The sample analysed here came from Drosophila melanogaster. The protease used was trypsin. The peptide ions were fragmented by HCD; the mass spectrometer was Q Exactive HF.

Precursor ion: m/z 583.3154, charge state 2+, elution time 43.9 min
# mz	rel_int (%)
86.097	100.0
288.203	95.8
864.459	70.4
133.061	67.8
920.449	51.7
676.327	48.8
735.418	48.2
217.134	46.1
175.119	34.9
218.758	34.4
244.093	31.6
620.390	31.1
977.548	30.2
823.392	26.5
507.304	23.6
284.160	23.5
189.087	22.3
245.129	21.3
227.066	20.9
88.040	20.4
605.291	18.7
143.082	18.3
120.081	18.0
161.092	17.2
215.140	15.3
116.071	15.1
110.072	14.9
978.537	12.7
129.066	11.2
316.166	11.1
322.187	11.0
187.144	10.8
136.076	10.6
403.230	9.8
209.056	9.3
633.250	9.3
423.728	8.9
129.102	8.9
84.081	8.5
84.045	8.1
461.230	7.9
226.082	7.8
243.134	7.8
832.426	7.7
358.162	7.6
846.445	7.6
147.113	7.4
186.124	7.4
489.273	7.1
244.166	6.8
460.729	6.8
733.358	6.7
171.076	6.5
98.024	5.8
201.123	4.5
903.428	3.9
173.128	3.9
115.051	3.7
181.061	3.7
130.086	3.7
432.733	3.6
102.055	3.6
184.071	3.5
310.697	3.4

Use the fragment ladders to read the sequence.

Precursor (2+) at m/z 583.3154: neutral mass 1164.616 Da.

y series, reading in from the C-terminus, initial value water plus a proton (19.018):
y1 175.119: +156.101 = R
y2 322.187: +147.068 = F
y3 507.304: +185.117 = K(+57.02)
y4 620.390: +113.086 = L/I
y5 735.418: +115.028 = D
y6 864.459: +129.041 = E
y7 977.548: +113.089 = L/I
Interval from the last y ion to the full peptide (MH+): 188.08 = a gap that may be G + M, or S + T (this step gives no order)

Sequence with mass gaps: <188.08>LEDLK[+57.0215]FR. Read L as L or I.

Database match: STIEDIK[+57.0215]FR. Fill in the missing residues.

188.08: ST, 188.080 by calculation
Whole peptide: calculated 1164.614 Da, measured 1164.616.

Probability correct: 90%
Assignments: y1 (175.119), y2 (322.187), y3 (507.304), y4 (620.390), y4++ (310.697), y5 (735.418), y6 (864.459), y6++ (432.733), y7 (977.548), y7++ (489.273), b2 (189.087), y6-H2O (846.445), y6-H2O++ (423.728), b2-H2O (171.076), b3-H2O (284.160), a2 (161.092), int(IED) (358.162), imm. E-H2O (84.045), imm. L/I (86.097), imm. D (88.040), imm. E (102.055), imm. F (120.081)